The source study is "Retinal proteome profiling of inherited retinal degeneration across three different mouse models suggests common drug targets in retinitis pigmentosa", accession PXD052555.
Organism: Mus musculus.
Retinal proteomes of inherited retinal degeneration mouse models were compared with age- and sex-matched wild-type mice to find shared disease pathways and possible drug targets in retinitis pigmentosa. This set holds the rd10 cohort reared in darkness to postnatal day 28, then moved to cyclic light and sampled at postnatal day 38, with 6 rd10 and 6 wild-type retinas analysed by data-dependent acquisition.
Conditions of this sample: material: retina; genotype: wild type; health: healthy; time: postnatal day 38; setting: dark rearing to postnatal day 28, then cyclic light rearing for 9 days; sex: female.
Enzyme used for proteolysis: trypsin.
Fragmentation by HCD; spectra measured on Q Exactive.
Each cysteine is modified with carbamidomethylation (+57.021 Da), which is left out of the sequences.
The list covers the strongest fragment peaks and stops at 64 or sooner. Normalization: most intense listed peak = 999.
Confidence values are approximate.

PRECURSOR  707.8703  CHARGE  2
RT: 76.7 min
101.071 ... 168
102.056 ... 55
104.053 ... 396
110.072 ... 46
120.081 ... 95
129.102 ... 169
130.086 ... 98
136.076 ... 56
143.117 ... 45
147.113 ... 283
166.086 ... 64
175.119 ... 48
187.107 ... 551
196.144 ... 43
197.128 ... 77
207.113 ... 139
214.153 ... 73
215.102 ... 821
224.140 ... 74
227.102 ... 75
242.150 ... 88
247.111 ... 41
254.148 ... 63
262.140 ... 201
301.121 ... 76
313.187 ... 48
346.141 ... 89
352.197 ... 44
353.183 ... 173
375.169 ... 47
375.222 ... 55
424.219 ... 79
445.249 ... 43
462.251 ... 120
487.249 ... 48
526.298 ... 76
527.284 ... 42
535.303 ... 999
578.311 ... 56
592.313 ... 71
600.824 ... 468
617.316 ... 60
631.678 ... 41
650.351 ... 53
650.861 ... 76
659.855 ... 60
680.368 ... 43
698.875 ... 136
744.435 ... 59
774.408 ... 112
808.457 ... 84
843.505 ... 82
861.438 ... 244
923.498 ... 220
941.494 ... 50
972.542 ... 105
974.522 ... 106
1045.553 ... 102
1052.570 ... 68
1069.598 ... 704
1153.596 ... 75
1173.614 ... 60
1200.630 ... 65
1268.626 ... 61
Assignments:
  147.113 y1 +K
  262.140 y2 +D
  375.222 y3 +L
  744.435 y6 +NRV
  843.505 y7 +V
  972.542 y8 +E
  1069.598 y9 +P
  535.303 y9^2+
  1200.630 y10 +M
  600.824 y10^2+
  650.351 y11^2+ +V
  215.102 b2 +DV
  346.141 b3 +M
  1153.596 b10
  1268.626 b11 +D
  129.102 y1-H2O
  130.086 y1-NH3
  1052.570 y9-NH3
  526.298 y9-H2O^2+
  592.313 y10-NH3^2+
  187.107 a2
  227.102 internal-PE
  102.056 E immonium
  104.053 M immonium
Candidates:
#1 DVMPEVNRVLDK	near certain
Mods: none
Chemical formula: C60H103N17O20S
Share of listed intensity explained: 63%
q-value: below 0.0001
Precursor neutral mass: 1413.726 Da